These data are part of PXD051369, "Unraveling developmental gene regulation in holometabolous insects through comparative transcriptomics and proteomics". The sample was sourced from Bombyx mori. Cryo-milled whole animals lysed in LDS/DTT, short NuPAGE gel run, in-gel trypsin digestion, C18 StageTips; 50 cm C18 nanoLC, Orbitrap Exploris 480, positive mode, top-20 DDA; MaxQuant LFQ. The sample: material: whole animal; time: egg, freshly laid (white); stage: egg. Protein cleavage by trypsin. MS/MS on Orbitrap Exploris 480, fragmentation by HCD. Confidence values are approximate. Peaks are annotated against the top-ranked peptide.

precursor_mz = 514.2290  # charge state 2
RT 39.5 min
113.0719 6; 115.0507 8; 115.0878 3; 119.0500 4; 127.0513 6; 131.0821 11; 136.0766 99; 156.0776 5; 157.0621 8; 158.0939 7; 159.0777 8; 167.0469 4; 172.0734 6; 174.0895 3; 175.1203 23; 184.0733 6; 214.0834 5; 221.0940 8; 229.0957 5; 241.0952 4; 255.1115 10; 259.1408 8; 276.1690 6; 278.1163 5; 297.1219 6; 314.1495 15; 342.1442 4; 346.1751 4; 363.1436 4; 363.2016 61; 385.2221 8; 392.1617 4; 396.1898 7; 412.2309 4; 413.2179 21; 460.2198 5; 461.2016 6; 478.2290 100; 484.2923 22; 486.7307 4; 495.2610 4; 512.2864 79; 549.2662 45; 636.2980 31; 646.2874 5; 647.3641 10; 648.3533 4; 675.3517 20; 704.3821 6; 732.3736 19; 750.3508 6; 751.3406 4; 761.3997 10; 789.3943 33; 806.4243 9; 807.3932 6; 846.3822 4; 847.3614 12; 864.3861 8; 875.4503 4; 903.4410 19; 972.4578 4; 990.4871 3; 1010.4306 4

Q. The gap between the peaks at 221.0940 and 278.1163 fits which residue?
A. The interval measures 57.0223 and matches glycine (G), residue mass 57.0215.

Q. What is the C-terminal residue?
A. Arginine, R.

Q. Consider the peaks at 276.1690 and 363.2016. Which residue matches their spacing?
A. The observed gap, 87.0326, agrees with the residue mass of serine (S), 87.0320.

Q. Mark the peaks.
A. 175.12 -> y1; 276.17 -> y2; 363.20 -> y3; 478.23 -> y4; 549.27 -> y5; 636.30 -> y6; 750.35 -> y7; 864.39 -> y9; 221.09 -> b2; 278.12 -> b3; 392.16 -> b4; 158.09 -> y1-NH3; 259.14 -> y2-NH3; 346.18 -> y3-NH3; 460.22 -> y4-H2O; 461.20 -> y4-NH3; 846.38 -> y9-H2O; 847.36 -> y9-NH3; 115.05 -> internal GG; 131.08 -> internal SA-CO; 159.08 -> internal SA; 172.07 -> internal GN; 229.10 -> internal GGN; 136.08 -> imm(Y)

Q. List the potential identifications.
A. YGGNSADSTR, firm, 99%

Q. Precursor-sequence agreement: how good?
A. The calculated m/z is 514.2256, so the error is +6.6 ppm.

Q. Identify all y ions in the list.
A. y1, y2, y3, y4, y5, y6, y7 and y9.

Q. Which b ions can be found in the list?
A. b2, b3 and b4.